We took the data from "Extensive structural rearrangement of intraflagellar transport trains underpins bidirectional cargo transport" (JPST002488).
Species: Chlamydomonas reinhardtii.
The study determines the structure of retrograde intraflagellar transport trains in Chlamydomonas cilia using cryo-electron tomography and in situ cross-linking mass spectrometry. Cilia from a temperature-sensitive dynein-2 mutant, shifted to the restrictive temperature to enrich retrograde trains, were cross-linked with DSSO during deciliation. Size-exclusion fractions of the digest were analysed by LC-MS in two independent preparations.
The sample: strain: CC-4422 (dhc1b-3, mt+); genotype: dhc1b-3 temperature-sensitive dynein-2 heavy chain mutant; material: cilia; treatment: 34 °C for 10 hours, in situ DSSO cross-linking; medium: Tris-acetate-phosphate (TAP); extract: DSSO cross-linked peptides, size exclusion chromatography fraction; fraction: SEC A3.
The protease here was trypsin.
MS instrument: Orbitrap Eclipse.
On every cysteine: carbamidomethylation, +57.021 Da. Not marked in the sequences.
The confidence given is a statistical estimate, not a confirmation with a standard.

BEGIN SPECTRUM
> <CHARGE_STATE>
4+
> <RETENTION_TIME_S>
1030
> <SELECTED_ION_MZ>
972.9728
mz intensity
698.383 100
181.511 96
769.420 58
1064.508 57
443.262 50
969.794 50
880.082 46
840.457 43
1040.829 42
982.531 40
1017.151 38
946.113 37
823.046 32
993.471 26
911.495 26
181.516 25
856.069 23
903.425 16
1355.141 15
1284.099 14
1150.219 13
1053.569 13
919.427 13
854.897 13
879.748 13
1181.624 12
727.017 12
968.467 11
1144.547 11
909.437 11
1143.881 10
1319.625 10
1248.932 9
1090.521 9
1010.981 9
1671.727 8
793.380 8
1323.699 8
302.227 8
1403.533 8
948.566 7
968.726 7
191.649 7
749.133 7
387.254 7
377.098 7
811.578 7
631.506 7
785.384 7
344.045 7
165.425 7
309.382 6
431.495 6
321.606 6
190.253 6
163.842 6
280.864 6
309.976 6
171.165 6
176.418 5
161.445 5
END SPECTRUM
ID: RMPGTELNYSDHHAVQVTAACQVAAQAAAAAPSAPQAK, probable
PTMs: only the fixed ones
Mass error: -4.5 ppm
Intensity explained: 62%
Bond coverage: 14 of 37
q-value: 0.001
Measured neutral mass: 3887.862 Da
Annotated peaks: 443.262 y4; 698.383 y7; 769.420 y8; 840.457 y9; 911.495 y10; 982.531 y11; 1053.569 y12; 1181.624 y13; 1323.699 y15; 854.897 b15++; 968.467 b17++; 727.017 b20+++; 823.046 b22+++; 856.069 b23+++; 879.748 b24+++; 903.425 b25+++; 946.113 b26+++; 969.794 b27+++; 993.471 b28+++; 1017.151 b29+++; 1040.829 b30+++; 1064.508 b31+++; 968.726 prec-NH3++++